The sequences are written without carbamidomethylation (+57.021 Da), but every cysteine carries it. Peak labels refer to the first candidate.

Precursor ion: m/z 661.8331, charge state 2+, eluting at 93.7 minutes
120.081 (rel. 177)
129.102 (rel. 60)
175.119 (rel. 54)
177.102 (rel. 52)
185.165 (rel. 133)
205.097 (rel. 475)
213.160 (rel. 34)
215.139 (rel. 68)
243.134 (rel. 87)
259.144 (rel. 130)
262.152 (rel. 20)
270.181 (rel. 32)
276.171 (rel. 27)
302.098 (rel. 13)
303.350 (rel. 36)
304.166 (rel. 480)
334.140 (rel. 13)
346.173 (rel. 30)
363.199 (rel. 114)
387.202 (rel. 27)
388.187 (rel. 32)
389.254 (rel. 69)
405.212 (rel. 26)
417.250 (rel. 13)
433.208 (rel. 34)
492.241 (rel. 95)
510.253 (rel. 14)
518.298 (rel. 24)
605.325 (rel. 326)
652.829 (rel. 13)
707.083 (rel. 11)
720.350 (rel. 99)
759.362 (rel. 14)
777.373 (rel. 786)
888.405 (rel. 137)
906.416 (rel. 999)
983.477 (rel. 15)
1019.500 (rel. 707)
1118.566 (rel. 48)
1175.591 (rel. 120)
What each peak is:
175.119 y1
262.152 y2
363.199 y3
492.241 y4
605.325 y5
720.350 y6
777.373 y7
906.416 y8
1019.500 y9
510.253 y9++
1118.566 y10
1175.591 y11
205.097 b2
304.166 b3
417.250 b4
346.173 y3-NH3
759.362 y7-H2O
888.405 y8-H2O
177.102 a2
276.171 a3
389.254 a4
652.829 precursor-H2O++
185.165 int(VI-CO)
213.160 int(VI)
215.139 int(IE-CO)
243.134 int(IE)
270.181 int(GVI)
302.098 int(EGD)
120.081 immonium F
Candidates:
1. FGVIEGDLETSR - 99%
Modifications: none
Elemental formula: C57H91N15O21
Theoretical neutral mass: 1321.6514 Da
Precursor mass error: +0.2 ppm
Protein match: Hydrogenase accessory protein HypB (hypB, B9L932)

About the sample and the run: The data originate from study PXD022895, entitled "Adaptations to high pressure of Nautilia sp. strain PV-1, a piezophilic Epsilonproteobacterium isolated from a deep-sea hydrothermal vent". The sample material stems from Nautilia sp. PV-1. Recorded for this sample: strain: PV-1; material: cells; genome: NZ_CP026530. Protease used: trypsin. Mass spectrometer used: Q Exactive HF.